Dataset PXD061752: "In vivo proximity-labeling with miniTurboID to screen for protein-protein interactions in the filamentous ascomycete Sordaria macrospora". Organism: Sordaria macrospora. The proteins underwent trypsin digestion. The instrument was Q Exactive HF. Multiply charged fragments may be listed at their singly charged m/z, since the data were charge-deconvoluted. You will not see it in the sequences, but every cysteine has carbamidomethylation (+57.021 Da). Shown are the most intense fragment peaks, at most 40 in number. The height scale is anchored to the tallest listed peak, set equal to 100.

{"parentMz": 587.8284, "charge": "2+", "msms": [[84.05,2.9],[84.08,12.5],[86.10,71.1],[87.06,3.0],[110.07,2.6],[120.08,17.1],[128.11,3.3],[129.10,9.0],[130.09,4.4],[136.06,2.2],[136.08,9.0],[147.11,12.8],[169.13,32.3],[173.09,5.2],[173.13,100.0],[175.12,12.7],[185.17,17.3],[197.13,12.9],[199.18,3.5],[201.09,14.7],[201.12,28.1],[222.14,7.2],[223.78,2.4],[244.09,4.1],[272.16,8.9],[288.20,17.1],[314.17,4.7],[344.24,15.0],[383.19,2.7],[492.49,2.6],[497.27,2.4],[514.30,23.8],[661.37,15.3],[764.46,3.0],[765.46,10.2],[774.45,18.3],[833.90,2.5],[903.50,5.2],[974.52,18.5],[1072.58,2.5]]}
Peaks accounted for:
y(1) +R 175.12
y(2) +L 288.20
y(4) +PE 514.30
y(6) +LF 774.45
y(7) +E 903.50
y(8) +A 974.52
b(2) +SI 201.12
b(3) +A 272.16
b(6) +ELF 661.37
y(4)-NH3 497.27
b(4)-H2O 383.19
a(2) 173.13
int AE-CO 173.09
int AE 201.09
int IAE 314.17
imm. E-H2O 84.05
imm. L/I 86.10
imm. F 120.08
Top candidate: SIAELFPELR, firm, 99%
Molecular formula: C54H87N13O16 | Error: +2.4 ppm | Matched intensity: 68% | Backbone bonds with an ion: 6 of 9 | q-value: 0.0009 | Neutral mass: 1173.642 Da | Residues whose order the peaks leave open: S1-I2, L5-F6, P7-E8